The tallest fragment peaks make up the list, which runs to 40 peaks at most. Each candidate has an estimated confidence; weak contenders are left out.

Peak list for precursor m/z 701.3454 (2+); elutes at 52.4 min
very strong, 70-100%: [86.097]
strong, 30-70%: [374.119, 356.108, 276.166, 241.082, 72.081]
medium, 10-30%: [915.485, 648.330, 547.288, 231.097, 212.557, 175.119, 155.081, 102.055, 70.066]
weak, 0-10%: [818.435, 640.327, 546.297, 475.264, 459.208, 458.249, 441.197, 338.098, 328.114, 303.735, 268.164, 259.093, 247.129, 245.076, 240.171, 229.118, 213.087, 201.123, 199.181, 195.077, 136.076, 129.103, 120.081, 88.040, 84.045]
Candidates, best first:
1. EEDLPGLTGVDTR (near certain, 99%)
Molecular formula: C58H96N16O24 | Theoretical neutral mass: 1400.6783 Da | Intensity explained: 84% | Backbone bonds with an ion: 8 of 12 | Protein: Carbamoyl phosphate synthase small chain (carA, A0A3F3HE28) | Species: Fructobacillus tropaeoli | Measured neutral mass: 1400.676 Da
Identified fragments:
* 70.066 = imm P
* 72.081 = imm V
* 84.045 = imm E-H2O
* 86.097 = imm L/I
* 88.040 = imm D
* 102.055 = a1
* 155.081 = int(PG)
* 175.119 = y1
* 201.123 = int(DL-CO)
* 229.118 = int(DL)
* 231.097 = a2
* 241.082 = b2-H2O
* 245.076 = int(ED)
* 259.093 = b2
* 268.164 = int(LPG)
* 276.166 = y2
* 356.108 = b3-H2O
* 374.119 = b3
* 458.249 = y9++
* 547.288 = y5
* 648.330 = y6
* 818.435 = y8
* 915.485 = y9

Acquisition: Organism(s): Fructobacillus tropaeoli. Sample details: strain: CRL 2034; material: cell-free extract; medium: MRSf; time: 24 h growth; extract: size-exclusion chromatography selenium peak fraction, trypsin digest. The proteins were cleaved with trypsin. Instrument used: Q Exactive HF. Fragmentation used: HCD.